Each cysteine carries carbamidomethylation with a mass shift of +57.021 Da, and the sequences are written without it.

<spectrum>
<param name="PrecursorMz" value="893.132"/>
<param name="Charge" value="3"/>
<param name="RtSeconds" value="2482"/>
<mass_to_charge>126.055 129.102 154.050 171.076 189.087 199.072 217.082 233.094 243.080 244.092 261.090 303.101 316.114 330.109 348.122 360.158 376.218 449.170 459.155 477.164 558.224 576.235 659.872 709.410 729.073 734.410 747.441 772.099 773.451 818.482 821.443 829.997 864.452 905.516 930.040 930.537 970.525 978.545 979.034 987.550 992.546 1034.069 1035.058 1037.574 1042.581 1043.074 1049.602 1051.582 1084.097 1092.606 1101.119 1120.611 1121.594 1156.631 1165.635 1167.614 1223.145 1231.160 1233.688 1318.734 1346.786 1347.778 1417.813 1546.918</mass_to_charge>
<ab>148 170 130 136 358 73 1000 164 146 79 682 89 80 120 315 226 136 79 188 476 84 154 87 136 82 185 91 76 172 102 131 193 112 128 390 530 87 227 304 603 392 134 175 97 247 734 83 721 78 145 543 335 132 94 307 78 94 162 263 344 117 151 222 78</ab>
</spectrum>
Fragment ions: 376.218 [y3] | 747.441 [y6] | 818.482 [y7] | 905.516 [y8] | 992.546 [y9] | 1120.611 [y10] | 1233.688 [y11] | 1346.786 [y12] | 1417.813 [y13] | 709.410 [y13 2+] | 773.451 [y14 2+] | 829.997 [y15 2+] | 930.040 [y17 2+] | 987.550 [y18 2+] | 1051.582 [y19 2+] | 1101.119 [y20 2+] | 1165.635 [y21 2+] | 1231.160 [y22 2+] | 217.082 [b2] | 348.122 [b3] | 477.164 [b4] | 576.235 [b5] | 129.102 [y1-H2O] | 978.545 [y18-H2O 2+] | 979.034 [y18-NH3 2+] | 1042.581 [y19-H2O 2+] | 1043.074 [y19-NH3 2+] | 1092.606 [y20-NH3 2+] | 1156.631 [y21-H2O 2+] | 199.072 [b2-H2O] | 330.109 [b3-H2O] | 459.155 [b4-H2O] | 558.224 [b5-H2O] | 189.087 [a2] | 449.170 [a4] | 233.094 [int EM-CO] | 243.080 [int EM-H2O] | 244.092 [int QD] | 261.090 [int EM] | 316.114 [int DAE] | 360.158 [int MEV] | 930.537 [y17 2+ 13C] | 1347.778 [y12 13C]
Interpretation: SEMEVQDAELKALLQSSASRKTQK
Estimated confidence: 0.99
Mods: none
Explained intensity: 82%
Protein: Proliferation-associated protein 2G4 (PA2G4, Q9UQ80)
Measured neutral mass: 2676.374 Da
Order not fixed by the main ion series: S1-E2, A8-E9, S19-K21, T22-K24

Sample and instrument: Organism of origin: Homo sapiens. Proteins were cut into peptides with trypsin. Fragmentation mode: HCD.